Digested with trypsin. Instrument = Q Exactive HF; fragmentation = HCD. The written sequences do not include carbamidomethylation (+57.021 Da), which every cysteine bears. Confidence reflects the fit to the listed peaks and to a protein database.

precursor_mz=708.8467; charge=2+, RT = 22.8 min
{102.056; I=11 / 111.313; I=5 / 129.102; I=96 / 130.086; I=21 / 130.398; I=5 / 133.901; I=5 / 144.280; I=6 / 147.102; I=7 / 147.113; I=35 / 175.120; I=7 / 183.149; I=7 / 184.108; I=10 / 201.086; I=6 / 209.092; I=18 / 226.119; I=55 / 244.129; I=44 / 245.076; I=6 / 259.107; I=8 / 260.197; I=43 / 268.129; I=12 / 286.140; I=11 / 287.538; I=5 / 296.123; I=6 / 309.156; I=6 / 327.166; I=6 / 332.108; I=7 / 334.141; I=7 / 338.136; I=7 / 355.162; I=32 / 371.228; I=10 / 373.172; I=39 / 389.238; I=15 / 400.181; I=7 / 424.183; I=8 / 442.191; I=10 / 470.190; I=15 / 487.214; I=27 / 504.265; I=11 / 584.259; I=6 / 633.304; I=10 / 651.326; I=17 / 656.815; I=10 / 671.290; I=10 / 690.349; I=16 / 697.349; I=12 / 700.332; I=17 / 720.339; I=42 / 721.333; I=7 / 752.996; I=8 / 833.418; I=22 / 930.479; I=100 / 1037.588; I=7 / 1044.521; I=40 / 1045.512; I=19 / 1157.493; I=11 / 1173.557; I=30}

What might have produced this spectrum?
DKENPISEDELK (high, 99%)

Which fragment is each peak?
930.48 (y8), 129.10 (y1-H2O), 226.12 (b2-H2O), 244.13 (b2), 260.20 (y2), 720.34 (y6), 1044.52 (y9), 373.17 (b3), 147.11 (y1), 355.16 (b3-H2O), 1173.56 (y10), 487.21 (b4), 833.42 (y7), 130.09 (y1-NH3), 651.33 (y11^2), 700.33 (precursor-NH3^2), 389.24 (y3), 470.19 (b4-NH3), 697.35 (b6), 504.27 (y4), 102.06 (imm. E), 1157.49 (b10), 371.23 (y3-H2O), 633.30 (y5), 671.29 (internal PISEDE), 332.11 (internal SED), 245.08 (internal ED), 584.26 (b5)

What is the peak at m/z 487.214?
That's b4 at m/z 487.214, in other words the first 4 residues (DKEN), charge 1+.

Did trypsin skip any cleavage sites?
Number missed: 1, directly after K2.

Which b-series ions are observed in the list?
b2, b3, b4, b5, b6 and b10.

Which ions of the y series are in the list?
y1, y2, y3, y4, y5, y6, y7, y8, y9, y10 and y11.